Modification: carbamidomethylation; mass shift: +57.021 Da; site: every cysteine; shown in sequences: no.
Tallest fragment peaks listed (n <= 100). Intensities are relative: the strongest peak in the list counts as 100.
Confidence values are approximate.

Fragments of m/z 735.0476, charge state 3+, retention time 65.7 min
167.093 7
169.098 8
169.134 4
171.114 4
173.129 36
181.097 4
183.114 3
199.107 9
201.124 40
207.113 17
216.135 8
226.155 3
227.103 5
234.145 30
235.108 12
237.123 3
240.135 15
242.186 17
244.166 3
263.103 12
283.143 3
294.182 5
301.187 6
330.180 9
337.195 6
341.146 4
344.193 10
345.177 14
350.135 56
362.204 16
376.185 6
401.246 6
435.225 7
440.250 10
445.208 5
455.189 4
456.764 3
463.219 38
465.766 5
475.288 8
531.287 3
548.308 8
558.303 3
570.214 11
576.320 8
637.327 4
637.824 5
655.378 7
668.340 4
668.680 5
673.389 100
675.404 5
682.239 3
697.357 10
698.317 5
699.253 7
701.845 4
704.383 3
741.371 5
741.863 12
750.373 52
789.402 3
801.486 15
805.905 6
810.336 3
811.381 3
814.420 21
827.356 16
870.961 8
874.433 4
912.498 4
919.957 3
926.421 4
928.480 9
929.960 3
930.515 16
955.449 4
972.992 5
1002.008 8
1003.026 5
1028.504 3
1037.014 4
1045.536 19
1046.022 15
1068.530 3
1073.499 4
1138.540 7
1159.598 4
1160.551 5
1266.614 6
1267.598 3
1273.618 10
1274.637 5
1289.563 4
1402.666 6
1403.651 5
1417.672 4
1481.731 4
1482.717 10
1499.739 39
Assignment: ISFDLKPENNDEKPTIQSK
Probability: 99%
Modifications: none | Formula: C96H155N25O34 | Calculated mass: 2202.1168 Da | Mass error: +1.9 ppm | Cleavages seen: 15 of 18 | Neutral mass: 2202.121 Da | Stretches of unproven order: N10-D11, P14-T15, S18-K19
Ions assigned: 673.389 (y6), 350.135 (int SFD), 750.373 (y13(2+)), 201.124 (b2), 1499.739 (y13), 463.219 (b4), 173.129 (a2), 234.145 (y2), 814.420 (y14(2+)), 207.113 (int SF-CO), 242.186 (int LK), 362.204 (y3), 801.486 (y7), 345.177 (y3-NH3), 263.103 (int FD), 235.108 (int SF), 741.863 (y13-NH3(2+)), 570.214 (int PENND), 697.357 (y18(3+)), 344.193 (y3-H2O), 1273.618 (b11), 1482.717 (y13-NH3), 440.250 (int PTIQ), 330.180 (b3-H2O), 928.480 (y16(2+)), 199.107 (int PT), 1002.008 (y17(2+)), 870.961 (y15(2+)), 475.288 (y4), 216.135 (y2-H2O), 655.378 (y6-H2O), 435.225 (a4), 401.246 (y7(2+)), 337.195 (y6(2+)), 376.185 (int FDL), 227.103 (int PE), 668.680 (y17(3+)+i), 637.824 (y11(2+)+i), 741.371 (y13-H2O(2+)), 465.766 (y8(2+)), 445.208 (b4-H2O), 637.327 (y11(2+)), 181.097 (int PT-H2O), 1481.731 (y13-H2O), 1159.598 (y10), 701.845 (y12(2+)), 341.146 (int PEN), 171.114 (int PT-CO), 668.340 (y17(3+)), 455.189 (int PENN), 1037.014 (y18-NH3(2+)), 183.114 (b2-H2O), 456.764 (y8-H2O(2+)), 919.957 (y16-NH3(2+)), 226.155 (int KP)

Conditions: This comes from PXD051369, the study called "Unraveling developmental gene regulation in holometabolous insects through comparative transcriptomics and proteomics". The analysed material came from Bombyx mori. The sample: material: whole animal; time: egg, freshly laid (white); stage: egg. Peptides were generated by digestion with trypsin. Mass spectrometer Orbitrap Exploris 480, fragmentation HCD.